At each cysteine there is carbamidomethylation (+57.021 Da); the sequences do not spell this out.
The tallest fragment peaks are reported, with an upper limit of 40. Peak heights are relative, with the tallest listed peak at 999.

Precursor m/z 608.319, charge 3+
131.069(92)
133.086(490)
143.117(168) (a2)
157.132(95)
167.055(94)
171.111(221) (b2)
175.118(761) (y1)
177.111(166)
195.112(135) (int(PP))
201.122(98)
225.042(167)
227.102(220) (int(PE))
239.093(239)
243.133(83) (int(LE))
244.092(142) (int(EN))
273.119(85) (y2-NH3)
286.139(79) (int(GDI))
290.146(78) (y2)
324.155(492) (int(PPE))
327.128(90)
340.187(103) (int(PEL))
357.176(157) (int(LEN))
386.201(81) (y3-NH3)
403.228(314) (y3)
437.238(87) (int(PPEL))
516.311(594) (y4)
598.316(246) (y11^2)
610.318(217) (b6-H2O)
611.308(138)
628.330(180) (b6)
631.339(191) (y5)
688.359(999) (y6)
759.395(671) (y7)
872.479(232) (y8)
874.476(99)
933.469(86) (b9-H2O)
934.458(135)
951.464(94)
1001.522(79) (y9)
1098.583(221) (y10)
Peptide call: VALENTPPELAGDIIDR
Estimated probability: 99%
Lower-ranked matches: -
Elemental formula: C79H131N21O28 | Share of listed intensity explained: 78% | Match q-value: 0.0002 | Protein match: Cell shape-determining protein MreB (mreB, A0A0K2G8L5) | Organism: Nitrospira moscoviensis

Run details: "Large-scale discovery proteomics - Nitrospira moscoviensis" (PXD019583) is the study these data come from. The sample was taken from Nitrospira moscoviensis. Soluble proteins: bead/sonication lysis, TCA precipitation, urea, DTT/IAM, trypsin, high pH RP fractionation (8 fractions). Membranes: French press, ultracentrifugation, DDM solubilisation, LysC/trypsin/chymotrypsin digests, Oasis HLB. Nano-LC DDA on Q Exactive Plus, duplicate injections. Sample conditions: run type: fraction series; strain: M-1; genome: NZ_CP011801.1; material: cells; medium: NOB mineral salts medium with nitrite; setting: membrane bioreactor, steady state; extract: soluble protein fraction, high pH reversed-phase fractionated; fraction: high pH fraction 3. The protease used was trypsin.